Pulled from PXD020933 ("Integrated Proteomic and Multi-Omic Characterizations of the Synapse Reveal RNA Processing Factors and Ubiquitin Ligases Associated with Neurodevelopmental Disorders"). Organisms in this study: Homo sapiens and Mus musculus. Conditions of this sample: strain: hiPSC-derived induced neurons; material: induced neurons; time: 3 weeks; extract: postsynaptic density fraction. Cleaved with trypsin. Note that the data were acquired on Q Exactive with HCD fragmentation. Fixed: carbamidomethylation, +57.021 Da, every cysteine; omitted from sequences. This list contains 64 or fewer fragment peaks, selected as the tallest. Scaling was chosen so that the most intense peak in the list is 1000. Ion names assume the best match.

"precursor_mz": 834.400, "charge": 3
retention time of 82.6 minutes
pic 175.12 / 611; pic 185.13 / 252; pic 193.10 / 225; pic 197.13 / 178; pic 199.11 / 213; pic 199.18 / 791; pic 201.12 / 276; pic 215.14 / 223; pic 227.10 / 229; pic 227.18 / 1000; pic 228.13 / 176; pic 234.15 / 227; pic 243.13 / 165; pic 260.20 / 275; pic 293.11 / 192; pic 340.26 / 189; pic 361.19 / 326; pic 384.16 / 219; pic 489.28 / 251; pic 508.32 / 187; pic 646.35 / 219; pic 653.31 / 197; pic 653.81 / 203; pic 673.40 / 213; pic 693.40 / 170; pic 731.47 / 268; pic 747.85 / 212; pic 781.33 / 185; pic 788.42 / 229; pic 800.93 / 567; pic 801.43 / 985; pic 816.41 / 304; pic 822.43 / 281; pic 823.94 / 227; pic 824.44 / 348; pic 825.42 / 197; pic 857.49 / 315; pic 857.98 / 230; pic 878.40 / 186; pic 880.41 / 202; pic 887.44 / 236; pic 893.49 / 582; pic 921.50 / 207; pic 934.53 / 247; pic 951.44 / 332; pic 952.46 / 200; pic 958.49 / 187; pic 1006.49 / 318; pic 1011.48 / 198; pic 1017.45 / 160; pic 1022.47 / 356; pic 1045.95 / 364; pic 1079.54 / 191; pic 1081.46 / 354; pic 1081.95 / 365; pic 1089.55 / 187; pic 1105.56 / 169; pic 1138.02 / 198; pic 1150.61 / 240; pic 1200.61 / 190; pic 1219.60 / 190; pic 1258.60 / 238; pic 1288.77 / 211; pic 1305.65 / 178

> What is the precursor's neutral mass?
A neutral mass of 2500.178 Da follows from (m/z − 1.00728) × 3.

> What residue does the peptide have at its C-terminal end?
The residue is arginine (R).

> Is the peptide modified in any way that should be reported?
Yes, list dioxidation on W14.

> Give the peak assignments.
175.12 -> y(1) | 199.18 -> a(2) | 227.18 -> b(2) | 340.26 -> b(3) | 361.19 -> y(3) | 489.28 -> y(4) | 673.40 -> y(6) | 788.42 -> y(7) | 878.40 -> y(14)^2+ | 1006.49 -> y(8) | 1017.45 -> y(16)^2+ | 1045.95 -> y(17)^2+ | 1081.46 -> y(18)^2+ | 1105.56 -> y(9) | 1138.02 -> y(19)^2+ | 1219.60 -> y(10)

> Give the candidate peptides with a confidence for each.
LLLAGYDDFNCNVW[Dioxidation]DALKADR
Est. probability: 90%

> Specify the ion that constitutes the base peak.
m/z 227.18 is identified as b(2), representing the first 2 residues (LL), charge 1+.

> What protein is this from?
Guanine nucleotide-binding protein G(I)/G(S)/G(T) subunit beta-1 (GNB1, P62873, Homo sapiens), residues 284 to 304 (other genes whose proteins hold it: 1).

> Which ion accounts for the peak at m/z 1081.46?
Ion: y(18)^2+. m/z: 1081.46. Corresponds to the last 18 residues (AGYDDFNCNVWDALKADR), charge 2+.